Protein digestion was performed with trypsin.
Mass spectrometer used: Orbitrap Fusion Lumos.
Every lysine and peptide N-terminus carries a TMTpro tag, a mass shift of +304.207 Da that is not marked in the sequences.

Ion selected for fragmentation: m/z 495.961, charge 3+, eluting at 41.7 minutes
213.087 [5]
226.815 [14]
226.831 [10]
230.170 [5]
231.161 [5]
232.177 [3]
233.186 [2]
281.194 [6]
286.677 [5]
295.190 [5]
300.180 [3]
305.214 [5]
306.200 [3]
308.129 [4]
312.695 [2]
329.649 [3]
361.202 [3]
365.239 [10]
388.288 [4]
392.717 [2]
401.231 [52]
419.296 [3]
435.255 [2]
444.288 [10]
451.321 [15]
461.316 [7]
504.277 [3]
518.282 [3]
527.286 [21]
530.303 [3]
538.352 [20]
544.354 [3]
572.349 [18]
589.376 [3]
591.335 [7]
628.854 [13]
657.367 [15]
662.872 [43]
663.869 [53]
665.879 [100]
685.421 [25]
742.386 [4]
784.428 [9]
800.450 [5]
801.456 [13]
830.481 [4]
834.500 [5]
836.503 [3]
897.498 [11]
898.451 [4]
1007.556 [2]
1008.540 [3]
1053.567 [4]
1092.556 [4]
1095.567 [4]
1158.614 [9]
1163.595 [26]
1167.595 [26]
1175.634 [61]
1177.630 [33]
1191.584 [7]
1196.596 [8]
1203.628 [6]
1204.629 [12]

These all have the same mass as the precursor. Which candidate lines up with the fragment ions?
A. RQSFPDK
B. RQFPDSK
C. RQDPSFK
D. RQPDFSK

Option D. The b and y ions that match come to 7 for A, 8 for B, 10 for C and 12 for D.

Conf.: secure, 99%
Interpreted peaks:
- b1(2+), 231.16
- b2-NH3(2+), 286.68
- b2(2+), 295.19
- whole tag, 305.21
- b4-NH3(2+), 392.72
- b4(2+), 401.23
- y1, 451.32
- b1, 461.32
- y6-H2O(2+), 504.28
- b6(2+), 518.28
- y2, 538.35
- b2-NH3, 572.35
- b2, 589.38
- y3, 685.42
- b4-NH3, 784.43
- y4, 800.45
- b4, 801.46
- y5, 897.50
- y6-H2O, 1007.56
- y6-NH3, 1008.54